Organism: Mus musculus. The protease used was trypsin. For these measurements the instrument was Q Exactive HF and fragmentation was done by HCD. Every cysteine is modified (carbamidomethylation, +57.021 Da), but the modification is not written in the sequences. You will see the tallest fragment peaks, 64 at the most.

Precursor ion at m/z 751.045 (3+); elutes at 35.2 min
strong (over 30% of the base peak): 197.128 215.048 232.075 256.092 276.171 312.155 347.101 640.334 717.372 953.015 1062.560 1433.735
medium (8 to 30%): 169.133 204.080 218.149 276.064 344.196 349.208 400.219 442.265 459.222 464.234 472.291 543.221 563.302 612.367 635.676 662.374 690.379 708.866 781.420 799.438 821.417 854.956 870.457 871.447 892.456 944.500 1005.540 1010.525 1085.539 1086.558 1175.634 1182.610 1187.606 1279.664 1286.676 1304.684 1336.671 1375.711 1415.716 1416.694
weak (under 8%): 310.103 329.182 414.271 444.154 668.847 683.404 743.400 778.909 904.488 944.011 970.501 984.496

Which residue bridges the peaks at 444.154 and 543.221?
The residue mass of valine (V) is 99.068, which matches the gap of 99.067.

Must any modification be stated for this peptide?
None to report.

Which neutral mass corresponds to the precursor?
First m/z − 1.00728, then × 3: 2250.113 Da.

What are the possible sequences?
1. ACDPVFKPGPPTNAHVVDTTK (99%)

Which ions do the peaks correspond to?
349.208 = y3; 464.234 = y4; 563.302 = y5; 662.374 = y6; 400.219 = y7++; 1182.610 = y11; 1279.664 = y12; 640.334 = y12++; 668.847 = y13++; 1433.735 = y14; 717.372 = y14++; 781.420 = y15++; 854.956 = y16++; 904.488 = y17++; 953.015 = y18++; 635.676 = y18+++; 1010.525 = y19++; 232.075 = b2; 347.101 = b3; 444.154 = b4; 543.221 = b5; 1415.716 = y14-H2O; 944.011 = y18-H2O++; 944.500 = y18-NH3++; 204.080 = a2; 169.133 = int PV-CO; 197.128 = int PV; 276.064 = int CD; 276.171 = int FK; 312.155 = int DPV; 344.196 = int PVF; 459.222 = int DPVF; 472.291 = int PVFK